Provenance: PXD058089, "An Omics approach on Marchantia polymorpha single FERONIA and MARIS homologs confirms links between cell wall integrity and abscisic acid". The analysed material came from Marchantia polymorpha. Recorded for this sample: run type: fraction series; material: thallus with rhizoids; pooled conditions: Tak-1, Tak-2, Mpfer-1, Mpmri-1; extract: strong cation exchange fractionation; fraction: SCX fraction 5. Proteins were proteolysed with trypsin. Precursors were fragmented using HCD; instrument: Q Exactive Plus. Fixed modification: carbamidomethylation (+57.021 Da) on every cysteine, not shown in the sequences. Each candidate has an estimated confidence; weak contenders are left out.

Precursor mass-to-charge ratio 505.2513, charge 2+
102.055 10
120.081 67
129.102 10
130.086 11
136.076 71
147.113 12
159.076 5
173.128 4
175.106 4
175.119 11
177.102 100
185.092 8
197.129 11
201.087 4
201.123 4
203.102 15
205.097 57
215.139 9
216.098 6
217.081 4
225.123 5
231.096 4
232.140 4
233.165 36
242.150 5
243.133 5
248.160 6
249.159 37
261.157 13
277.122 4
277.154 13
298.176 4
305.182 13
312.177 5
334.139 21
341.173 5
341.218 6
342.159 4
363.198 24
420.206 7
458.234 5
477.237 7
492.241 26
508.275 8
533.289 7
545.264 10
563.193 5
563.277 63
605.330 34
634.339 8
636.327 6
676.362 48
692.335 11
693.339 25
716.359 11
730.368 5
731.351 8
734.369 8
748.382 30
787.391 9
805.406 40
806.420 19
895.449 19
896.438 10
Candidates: {"GFELAESTR": "99%"}
Mass error: +0.4 ppm
Share of listed intensity explained: 48%
Cleavages seen: 6 of 8
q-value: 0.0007
Order taken from the database: G1-F2, S7-T8
Assignments: 175.119 -> y1 | 363.198 -> y3 | 492.241 -> y4 | 563.277 -> y5 | 676.362 -> y6 | 805.406 -> y7 | 205.097 -> b2 | 334.139 -> b3 | 545.264 -> y5-H2O | 787.391 -> y7-H2O | 177.102 -> a2 | 201.087 -> internal AE | 215.139 -> internal EL-CO | 217.081 -> internal ES | 225.123 -> internal EL-H2O | 243.133 -> internal EL | 102.055 -> imm(E) | 120.081 -> imm(F)